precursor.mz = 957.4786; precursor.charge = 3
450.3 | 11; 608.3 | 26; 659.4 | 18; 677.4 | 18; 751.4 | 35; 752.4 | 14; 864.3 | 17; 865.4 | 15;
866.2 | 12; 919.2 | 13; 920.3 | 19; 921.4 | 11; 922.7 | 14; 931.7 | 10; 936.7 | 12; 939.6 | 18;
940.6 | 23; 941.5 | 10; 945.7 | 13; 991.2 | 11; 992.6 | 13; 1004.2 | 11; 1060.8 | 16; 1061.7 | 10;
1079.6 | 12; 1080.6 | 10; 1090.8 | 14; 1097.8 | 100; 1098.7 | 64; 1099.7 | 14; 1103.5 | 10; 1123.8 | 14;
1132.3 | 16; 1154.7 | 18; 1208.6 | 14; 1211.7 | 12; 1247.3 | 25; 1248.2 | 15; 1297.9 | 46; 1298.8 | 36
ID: LYTGEIPLFSHYQIESQIE[Methyl]SAFQR - 40%; or none of these - 60%
Neutral mass: 2869.414 Da
Ion assignments: 450.3 = y3; 608.3 = y5; 659.4 = b6-H2O; 677.4 = b6; 751.4 = y6; 752.4 = y6 M+1; 919.2 = y15++; 992.6 = y8 or y16++; 1004.2 = b17++; 1060.8 = b18++; 1079.6 = y9; 1080.6 = y9 M+1; 1097.8 = y18++; 1103.5 = b10-H2O; 1132.3 = b19++; 1208.6 = y10; 1247.3 = y21++; 1297.9 = y22++

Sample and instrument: The digest was prepared with trypsin. Recorded on LTQ Orbitrap Velos. Fragment tolerance: 0.5 m/z.